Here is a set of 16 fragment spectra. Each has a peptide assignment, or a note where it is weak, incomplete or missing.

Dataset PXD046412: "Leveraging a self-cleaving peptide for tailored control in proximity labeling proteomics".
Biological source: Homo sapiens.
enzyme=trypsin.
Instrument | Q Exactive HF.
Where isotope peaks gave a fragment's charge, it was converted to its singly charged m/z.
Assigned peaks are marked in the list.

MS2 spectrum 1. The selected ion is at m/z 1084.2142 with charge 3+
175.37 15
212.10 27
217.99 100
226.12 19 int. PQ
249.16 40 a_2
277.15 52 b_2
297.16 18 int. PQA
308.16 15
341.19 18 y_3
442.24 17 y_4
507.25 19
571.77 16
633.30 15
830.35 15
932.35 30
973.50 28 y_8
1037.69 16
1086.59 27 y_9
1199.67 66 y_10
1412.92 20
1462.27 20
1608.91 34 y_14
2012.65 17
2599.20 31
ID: YLVTFSPLM(ox)DTQDDPQAIIIW(kyn)DILTGHK (speculative)

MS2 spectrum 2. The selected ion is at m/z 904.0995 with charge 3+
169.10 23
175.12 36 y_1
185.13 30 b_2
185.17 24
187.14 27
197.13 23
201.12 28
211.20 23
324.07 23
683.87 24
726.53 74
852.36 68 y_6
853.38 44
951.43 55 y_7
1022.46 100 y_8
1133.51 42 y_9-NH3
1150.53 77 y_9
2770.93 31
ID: IATLDM[+15.9949]SSDQIAANLQAVINEVC[+119.0041]R (speculative)

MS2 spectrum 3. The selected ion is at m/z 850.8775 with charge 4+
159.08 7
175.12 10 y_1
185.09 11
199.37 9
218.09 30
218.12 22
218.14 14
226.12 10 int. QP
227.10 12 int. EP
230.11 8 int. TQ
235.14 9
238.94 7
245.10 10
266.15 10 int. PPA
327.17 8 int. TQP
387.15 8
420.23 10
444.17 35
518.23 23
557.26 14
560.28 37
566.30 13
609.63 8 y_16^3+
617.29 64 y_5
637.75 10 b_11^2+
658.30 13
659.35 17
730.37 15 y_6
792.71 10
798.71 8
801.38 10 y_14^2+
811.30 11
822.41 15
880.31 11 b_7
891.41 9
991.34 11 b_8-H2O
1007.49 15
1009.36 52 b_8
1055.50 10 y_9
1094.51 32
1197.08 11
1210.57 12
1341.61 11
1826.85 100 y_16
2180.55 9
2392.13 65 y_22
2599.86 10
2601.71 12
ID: KC(cys)EAEEAEPPAATQPQTSETQTSHLPESER (speculative)

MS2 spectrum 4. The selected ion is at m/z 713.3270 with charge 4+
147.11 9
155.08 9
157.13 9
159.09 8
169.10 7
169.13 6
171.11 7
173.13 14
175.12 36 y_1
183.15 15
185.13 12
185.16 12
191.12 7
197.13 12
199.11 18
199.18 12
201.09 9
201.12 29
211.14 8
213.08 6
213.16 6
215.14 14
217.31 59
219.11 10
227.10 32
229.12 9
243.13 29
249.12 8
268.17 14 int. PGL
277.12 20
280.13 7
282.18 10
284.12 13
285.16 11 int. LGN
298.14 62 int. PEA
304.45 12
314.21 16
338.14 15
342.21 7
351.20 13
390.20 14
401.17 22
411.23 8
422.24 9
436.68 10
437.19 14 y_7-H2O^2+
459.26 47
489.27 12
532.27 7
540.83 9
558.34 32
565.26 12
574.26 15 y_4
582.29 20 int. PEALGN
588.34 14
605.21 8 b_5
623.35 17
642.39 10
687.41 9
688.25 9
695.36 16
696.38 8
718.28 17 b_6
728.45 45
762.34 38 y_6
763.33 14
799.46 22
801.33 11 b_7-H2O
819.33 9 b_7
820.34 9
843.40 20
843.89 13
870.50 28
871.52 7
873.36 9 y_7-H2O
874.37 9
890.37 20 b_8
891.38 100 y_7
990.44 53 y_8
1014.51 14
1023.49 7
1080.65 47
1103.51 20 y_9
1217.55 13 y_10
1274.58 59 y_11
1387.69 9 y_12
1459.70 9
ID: IC[+119.0041]DPGLTAFEPEALGNLVEGMDFHR (speculative)

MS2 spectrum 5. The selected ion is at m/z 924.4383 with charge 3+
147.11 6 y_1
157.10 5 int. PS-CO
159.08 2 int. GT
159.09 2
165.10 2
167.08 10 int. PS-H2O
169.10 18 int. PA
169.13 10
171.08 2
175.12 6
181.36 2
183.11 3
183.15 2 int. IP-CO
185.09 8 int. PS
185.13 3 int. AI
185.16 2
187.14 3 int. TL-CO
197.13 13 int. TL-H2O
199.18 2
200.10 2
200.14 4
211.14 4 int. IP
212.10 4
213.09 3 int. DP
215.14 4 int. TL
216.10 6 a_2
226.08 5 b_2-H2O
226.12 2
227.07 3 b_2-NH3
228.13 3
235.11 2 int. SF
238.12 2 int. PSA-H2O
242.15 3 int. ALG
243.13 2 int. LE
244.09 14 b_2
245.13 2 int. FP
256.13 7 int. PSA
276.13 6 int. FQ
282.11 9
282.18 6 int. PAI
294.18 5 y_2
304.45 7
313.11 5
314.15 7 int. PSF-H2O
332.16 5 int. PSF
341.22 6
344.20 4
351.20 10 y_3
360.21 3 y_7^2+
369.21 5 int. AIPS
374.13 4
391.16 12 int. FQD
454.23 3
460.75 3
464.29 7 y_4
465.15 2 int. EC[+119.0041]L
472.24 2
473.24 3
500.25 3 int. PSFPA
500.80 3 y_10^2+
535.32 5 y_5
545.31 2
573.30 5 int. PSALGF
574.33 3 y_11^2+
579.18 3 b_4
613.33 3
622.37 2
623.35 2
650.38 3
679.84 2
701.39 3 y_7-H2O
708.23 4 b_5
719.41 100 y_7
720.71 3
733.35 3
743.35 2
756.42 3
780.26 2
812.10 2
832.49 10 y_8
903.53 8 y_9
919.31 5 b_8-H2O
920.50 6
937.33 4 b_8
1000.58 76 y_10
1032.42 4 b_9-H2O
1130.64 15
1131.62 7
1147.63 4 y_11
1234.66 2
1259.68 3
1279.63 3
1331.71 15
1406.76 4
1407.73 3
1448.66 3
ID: NEC[+119.0041]LEAGTLFQDPSFPAIPSALGFK (tentative)

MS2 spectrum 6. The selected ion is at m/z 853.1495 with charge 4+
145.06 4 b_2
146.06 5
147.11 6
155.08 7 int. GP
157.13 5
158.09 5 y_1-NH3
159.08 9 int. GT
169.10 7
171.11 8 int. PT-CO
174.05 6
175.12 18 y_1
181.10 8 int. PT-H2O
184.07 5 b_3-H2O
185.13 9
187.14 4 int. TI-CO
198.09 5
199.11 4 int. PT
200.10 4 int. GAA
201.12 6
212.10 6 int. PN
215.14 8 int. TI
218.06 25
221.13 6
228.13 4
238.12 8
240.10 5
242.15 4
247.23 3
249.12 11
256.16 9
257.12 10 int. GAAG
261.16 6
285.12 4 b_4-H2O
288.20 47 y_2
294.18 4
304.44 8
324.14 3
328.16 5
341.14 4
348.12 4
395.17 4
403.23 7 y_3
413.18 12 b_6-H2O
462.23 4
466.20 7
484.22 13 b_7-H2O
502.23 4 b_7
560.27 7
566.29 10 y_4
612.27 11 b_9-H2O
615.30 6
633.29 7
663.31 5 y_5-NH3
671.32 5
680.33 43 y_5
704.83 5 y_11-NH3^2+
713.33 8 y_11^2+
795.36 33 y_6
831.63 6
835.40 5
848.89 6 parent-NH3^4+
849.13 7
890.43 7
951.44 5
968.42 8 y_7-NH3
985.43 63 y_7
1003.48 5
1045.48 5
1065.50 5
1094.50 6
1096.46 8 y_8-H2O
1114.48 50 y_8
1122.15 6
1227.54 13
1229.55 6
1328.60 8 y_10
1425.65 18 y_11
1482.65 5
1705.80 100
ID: GSGTGAAGASDTTIKPNPENTGPTLEW(kyn)DNYDLR (tentative)

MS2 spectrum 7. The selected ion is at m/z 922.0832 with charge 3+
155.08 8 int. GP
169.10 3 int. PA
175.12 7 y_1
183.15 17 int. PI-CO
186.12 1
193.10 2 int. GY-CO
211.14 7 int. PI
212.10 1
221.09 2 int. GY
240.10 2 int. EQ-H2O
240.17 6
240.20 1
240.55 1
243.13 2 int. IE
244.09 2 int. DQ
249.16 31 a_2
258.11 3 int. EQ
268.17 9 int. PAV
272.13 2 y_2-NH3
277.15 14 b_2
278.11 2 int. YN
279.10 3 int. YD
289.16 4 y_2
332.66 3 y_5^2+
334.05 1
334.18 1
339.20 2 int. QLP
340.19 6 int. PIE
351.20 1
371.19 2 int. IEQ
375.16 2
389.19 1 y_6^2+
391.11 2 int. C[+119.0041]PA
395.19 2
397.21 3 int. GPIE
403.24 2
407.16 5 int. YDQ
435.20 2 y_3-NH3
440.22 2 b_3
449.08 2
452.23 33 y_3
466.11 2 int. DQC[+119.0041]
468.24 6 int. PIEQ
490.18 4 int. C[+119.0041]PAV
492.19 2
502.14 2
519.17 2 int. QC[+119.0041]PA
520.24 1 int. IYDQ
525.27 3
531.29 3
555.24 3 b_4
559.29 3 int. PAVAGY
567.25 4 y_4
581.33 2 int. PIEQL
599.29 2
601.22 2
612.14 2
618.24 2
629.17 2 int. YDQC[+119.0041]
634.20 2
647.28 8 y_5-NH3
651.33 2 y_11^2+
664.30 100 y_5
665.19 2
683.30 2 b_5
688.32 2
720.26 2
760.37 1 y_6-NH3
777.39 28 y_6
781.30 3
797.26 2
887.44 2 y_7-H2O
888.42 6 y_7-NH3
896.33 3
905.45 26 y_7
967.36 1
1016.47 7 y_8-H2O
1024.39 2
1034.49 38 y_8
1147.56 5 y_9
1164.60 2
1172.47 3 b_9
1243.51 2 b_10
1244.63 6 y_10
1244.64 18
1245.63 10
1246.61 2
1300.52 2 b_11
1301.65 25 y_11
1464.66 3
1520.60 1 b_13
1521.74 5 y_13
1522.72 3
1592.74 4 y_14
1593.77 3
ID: YIYDQC[+119.0041]PAVAGYGPIEQLPDYNR (speculative)

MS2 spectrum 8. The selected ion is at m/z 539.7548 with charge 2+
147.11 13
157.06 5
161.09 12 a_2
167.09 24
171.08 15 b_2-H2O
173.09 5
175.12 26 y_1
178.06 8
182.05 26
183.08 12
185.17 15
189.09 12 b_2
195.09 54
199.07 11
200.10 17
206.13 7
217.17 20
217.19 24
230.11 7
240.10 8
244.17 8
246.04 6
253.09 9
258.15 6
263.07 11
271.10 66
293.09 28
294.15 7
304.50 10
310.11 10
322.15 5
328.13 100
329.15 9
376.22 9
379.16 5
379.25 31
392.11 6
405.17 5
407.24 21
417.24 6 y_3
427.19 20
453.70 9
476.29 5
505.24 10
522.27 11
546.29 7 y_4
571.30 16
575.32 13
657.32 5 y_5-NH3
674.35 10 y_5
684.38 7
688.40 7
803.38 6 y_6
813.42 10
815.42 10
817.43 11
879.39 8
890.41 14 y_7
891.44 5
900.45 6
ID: TSSEQELER (good)

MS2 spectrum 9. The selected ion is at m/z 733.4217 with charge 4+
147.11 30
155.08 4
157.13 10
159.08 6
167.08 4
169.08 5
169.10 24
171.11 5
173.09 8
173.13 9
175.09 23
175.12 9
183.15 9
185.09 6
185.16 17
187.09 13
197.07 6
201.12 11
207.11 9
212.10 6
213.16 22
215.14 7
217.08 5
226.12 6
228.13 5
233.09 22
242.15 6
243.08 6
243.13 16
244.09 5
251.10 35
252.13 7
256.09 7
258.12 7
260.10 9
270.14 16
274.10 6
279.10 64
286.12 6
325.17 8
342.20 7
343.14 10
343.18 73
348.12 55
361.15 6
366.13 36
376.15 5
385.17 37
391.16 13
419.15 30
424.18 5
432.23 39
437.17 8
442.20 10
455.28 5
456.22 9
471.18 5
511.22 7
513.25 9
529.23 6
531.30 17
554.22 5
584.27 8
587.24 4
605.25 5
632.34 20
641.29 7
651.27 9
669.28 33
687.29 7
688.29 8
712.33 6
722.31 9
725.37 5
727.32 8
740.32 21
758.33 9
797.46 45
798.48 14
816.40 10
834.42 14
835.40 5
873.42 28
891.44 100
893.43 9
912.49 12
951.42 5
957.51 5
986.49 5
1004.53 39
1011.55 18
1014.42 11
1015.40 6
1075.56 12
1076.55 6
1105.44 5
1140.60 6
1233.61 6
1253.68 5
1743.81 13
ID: unassigned

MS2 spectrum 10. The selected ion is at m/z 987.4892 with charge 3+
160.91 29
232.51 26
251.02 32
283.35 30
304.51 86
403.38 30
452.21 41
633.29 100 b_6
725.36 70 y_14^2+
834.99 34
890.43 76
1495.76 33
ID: ITATMDDMLSTRSSTLTEDGAKSSEAIK selected as M+1 (speculative)

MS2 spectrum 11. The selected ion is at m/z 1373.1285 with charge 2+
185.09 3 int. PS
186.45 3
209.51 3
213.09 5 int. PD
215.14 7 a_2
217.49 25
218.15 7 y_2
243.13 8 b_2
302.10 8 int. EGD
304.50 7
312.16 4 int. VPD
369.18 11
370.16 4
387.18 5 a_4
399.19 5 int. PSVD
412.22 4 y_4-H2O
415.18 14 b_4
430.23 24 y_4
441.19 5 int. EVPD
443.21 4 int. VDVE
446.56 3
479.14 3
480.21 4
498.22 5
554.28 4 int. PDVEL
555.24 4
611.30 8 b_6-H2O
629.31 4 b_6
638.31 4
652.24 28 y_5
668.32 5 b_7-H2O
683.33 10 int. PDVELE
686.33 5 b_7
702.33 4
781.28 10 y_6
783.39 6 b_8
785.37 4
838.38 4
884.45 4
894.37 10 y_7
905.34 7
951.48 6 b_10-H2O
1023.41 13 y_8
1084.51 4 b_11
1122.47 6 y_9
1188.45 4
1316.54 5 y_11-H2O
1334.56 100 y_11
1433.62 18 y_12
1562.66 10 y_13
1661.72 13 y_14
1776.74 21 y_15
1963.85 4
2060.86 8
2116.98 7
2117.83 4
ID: LEGDLTGPSVDVEVPDVELEC[+119.0041]PDAK (tentative)

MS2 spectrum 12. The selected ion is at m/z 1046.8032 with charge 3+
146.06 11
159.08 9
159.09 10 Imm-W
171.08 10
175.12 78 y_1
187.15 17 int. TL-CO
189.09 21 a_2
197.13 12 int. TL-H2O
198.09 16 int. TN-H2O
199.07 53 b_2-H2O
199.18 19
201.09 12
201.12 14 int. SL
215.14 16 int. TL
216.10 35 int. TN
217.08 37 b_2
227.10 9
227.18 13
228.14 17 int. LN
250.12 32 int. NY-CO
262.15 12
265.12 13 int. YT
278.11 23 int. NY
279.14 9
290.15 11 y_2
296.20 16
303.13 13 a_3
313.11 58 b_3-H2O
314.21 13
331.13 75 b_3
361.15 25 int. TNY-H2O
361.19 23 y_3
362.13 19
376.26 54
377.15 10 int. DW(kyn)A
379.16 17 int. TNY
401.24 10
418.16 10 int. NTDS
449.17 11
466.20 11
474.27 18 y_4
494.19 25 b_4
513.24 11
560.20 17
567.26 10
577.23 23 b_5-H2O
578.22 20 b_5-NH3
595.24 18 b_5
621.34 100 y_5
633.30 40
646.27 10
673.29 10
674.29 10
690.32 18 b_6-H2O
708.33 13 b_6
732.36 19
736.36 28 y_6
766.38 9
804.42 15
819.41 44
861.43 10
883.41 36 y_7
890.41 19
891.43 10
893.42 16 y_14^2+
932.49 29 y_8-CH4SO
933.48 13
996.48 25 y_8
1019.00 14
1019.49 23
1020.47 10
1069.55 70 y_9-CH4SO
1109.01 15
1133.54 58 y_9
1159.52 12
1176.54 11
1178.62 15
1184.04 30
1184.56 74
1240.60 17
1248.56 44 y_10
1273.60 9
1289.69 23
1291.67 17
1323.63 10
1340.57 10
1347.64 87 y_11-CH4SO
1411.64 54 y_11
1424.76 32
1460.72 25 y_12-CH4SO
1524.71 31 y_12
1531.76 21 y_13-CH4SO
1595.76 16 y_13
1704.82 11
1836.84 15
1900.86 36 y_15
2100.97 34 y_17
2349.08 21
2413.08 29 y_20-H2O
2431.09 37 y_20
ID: DTNYTLNTDSLDW(kyn)ALYDHLM(ox)DFLADR (good)

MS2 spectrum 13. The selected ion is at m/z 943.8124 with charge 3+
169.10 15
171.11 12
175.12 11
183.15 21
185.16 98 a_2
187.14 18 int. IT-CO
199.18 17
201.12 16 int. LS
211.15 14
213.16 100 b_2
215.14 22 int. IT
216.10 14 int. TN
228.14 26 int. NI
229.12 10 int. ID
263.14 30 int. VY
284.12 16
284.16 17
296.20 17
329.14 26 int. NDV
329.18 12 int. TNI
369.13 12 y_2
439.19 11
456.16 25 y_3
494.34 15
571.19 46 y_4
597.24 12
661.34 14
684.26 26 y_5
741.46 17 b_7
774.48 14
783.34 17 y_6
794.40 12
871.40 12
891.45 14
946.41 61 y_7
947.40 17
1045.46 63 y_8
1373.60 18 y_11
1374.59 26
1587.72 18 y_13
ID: VILSTNIAETSITINDVVYVIDSC[+119.0041]K (tentative)

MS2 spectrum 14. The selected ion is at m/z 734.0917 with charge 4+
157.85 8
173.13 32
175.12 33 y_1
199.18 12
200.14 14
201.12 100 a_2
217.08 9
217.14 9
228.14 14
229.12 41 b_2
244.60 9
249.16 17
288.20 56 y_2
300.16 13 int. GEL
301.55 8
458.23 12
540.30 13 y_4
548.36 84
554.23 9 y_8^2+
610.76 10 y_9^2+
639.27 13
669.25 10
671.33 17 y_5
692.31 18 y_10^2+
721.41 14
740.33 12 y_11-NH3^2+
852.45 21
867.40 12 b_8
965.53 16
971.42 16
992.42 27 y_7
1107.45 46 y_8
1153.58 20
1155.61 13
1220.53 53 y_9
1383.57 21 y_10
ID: VEESGEHVILGTGELYLDC[+119.0041]VMHDLR (tentative)

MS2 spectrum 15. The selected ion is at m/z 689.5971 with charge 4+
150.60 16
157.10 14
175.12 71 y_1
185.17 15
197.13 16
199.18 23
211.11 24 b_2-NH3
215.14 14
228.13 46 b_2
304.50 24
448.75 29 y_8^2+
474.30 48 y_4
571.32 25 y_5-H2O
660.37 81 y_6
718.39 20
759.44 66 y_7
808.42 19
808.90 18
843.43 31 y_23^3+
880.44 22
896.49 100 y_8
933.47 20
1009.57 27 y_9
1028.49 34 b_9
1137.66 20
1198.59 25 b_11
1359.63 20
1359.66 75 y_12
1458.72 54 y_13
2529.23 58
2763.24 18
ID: VQAERPDTMLGVVC[+119.0041]GALHVADVSLR (speculative)

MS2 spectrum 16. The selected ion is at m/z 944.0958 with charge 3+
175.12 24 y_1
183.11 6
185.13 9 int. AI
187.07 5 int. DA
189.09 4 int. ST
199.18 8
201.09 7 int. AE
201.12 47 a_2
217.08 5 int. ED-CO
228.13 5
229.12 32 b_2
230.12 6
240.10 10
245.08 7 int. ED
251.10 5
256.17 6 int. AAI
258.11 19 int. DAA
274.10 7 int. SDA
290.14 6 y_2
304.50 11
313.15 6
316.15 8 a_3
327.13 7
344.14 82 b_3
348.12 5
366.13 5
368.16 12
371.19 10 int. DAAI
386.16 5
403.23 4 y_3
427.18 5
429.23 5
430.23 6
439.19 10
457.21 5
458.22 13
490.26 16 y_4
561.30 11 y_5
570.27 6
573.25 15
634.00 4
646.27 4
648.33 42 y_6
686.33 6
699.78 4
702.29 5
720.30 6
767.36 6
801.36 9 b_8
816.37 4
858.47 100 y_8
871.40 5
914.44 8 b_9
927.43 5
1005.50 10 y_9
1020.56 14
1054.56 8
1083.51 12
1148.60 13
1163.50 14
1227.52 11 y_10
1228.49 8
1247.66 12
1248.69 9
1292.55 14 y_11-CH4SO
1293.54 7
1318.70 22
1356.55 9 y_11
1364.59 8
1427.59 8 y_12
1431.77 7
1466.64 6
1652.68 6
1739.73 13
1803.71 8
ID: VEDLSDAAIISTSTAEC[+119.0041]M[+15.9949]PISASIDR (tentative)